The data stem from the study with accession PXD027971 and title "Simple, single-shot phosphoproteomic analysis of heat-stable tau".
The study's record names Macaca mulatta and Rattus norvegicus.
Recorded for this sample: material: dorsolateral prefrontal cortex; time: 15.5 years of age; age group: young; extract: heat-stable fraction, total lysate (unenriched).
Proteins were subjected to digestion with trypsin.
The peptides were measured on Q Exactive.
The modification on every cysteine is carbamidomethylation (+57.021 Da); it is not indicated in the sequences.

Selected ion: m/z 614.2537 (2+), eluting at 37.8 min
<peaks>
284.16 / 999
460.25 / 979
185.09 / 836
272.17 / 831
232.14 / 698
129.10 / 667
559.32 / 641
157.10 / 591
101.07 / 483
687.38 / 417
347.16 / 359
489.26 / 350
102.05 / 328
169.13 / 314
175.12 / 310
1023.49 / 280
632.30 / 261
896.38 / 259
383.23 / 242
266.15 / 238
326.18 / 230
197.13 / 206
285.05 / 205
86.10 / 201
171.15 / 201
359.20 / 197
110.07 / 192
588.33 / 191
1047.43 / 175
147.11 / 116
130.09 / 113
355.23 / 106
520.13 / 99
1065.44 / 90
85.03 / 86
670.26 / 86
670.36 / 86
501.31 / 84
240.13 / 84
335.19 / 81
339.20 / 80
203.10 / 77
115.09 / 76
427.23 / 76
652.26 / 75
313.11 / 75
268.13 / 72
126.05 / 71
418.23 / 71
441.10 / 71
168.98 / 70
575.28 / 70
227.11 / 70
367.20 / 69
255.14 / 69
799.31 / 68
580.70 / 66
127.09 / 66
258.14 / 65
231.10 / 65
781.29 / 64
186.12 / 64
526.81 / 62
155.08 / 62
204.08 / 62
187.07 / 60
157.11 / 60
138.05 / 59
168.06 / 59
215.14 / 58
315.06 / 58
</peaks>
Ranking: no reliable match